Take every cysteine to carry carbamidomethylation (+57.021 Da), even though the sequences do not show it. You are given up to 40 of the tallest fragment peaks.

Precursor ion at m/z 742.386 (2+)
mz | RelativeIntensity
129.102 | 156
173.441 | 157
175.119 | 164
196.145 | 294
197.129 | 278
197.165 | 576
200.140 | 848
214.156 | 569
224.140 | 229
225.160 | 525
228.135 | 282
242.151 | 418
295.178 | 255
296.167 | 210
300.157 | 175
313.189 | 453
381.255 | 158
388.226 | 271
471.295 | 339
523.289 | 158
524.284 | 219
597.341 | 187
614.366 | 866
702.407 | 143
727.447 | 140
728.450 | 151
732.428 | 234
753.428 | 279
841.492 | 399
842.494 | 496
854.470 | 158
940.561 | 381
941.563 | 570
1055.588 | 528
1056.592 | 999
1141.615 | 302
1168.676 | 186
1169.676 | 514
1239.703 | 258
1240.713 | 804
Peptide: NIDPNDIEAEIIK [probable, 90%]
Theoretical neutral mass: 1482.7566 Da; Bonds covered: 3 of 12; Organism: Fusobacterium nucleatum
Annotation:
702.407  y6
1141.615  y10
228.135  b2
129.102  y1-18
200.140  a2
Looks chimeric with: QLAIDVNIPQTLR [z=2] - y1 175.119, b2 242.151, b3 313.189, y5 614.366, y6 727.447, y7 841.492, y8 940.561, y9 1055.588, y10 1168.676, y11 1239.703

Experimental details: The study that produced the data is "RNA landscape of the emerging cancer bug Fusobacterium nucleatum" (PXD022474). In terms of species, the sample is from Fusobacterium nucleatum subsp. nucleatum ATCC 23726. Proteins alkylated, acetone precipitated and trypsin digested; peptides desalted and analysed by nano LC-MS/MS on an Orbitrap Fusion with PicoView ion source. Sample details: strain: ATCC 23726. The enzyme used for digestion was trypsin. Acquisition details: instrument Orbitrap Fusion, fragmentation HCD.